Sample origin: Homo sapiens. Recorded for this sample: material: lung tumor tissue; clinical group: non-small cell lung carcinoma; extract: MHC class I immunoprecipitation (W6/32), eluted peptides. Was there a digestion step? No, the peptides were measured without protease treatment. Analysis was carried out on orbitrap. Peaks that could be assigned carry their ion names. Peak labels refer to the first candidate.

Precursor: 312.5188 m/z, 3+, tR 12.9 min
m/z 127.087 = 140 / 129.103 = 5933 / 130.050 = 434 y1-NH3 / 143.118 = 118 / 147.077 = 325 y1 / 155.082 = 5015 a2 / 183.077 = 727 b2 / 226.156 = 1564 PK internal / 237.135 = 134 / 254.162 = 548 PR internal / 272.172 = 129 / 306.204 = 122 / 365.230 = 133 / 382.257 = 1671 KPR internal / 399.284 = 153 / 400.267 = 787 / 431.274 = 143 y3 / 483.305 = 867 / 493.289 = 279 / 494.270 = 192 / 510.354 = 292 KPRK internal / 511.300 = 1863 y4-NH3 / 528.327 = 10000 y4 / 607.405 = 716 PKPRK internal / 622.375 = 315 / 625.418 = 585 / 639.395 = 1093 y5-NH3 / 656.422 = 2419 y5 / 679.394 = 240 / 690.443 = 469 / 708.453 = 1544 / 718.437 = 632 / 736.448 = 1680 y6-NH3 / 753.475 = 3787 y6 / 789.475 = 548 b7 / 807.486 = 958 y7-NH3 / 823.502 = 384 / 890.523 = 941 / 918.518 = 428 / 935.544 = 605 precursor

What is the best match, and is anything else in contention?
[Gln->pyro-Glu]-QAPKPRKQ, near certain